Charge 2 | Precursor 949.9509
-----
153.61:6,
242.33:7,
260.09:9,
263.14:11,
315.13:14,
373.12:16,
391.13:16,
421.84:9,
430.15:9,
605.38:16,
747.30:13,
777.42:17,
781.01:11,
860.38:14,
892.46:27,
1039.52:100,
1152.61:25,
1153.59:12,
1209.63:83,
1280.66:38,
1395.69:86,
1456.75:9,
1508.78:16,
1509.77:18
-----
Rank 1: GDSMIDAGIFDGDFAIVR [99%]
Mods: none; Theoretical neutral mass: 1897.8880 Da; Share of listed intensity explained: 82%; Bonds covered: 9 of 17; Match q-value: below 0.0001; Protein's organism: Ferrimicrobium acidiphilum; Measured neutral mass: 1897.887 Da
Ion assignments:
-----
153.61:6 "?",
242.33:7 "?",
260.09:9 "b3",
263.14:11 "?",
315.13:14 "?",
373.12:16 "b4-H2O",
391.13:16 "b4",
421.84:9 "?",
430.15:9 "?",
605.38:16 "y5",
747.30:13 "b8",
777.42:17 "?",
781.01:11 "?",
860.38:14 "b9",
892.46:27 "y8",
1039.52:100 "y9",
1152.61:25 "y10",
1153.59:12 "?",
1209.63:83 "y11",
1280.66:38 "y12",
1395.69:86 "y13",
1456.75:9 "?",
1508.78:16 "y14",
1509.77:18 "y14 iso1"
-----

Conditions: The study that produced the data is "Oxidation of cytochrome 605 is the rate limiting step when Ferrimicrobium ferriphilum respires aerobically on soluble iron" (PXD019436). The biological source of the sample is Ferrimicrobium acidiphilum DSM 19497. Conditions of this sample: strain: DSM 19497; material: cells. The protease here was trypsin. Acquired on Orbitrap Fusion with HCD.